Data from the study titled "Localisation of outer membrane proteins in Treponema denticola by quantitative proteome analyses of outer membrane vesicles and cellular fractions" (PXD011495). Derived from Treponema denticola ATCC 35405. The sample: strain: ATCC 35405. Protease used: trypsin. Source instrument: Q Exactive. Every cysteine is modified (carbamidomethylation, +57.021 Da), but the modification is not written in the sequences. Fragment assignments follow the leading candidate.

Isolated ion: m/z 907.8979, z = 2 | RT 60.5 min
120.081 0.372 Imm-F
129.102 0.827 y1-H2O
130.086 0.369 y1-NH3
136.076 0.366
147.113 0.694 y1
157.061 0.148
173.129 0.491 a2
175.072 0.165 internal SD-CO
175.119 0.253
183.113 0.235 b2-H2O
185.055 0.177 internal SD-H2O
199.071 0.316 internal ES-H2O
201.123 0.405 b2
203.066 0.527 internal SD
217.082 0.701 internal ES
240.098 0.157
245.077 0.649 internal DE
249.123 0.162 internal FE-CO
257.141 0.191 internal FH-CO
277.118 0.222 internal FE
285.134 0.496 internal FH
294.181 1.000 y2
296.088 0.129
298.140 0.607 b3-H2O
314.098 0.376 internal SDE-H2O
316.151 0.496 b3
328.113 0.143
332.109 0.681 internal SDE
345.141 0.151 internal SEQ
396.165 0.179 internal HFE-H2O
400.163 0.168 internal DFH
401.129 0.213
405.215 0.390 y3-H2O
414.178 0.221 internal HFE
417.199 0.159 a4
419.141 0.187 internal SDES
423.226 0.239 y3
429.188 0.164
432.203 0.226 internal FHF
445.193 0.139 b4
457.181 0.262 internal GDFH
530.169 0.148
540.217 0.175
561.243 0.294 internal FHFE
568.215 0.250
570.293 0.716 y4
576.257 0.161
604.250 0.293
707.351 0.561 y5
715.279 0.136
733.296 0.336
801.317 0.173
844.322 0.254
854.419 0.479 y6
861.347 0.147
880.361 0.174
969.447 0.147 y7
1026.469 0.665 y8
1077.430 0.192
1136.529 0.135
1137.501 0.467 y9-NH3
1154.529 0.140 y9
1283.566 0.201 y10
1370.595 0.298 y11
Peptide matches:
  LSDESEQGDFHFEFK 99%
Mods: none; Chemical formula: C81H111N19O29; Mass error: +1.0 ppm; Share of listed intensity explained: 80%; Cleavages seen: 13 of 14; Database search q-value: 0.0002; Taxon: Treponema denticola; Neutral mass: 1813.781 Da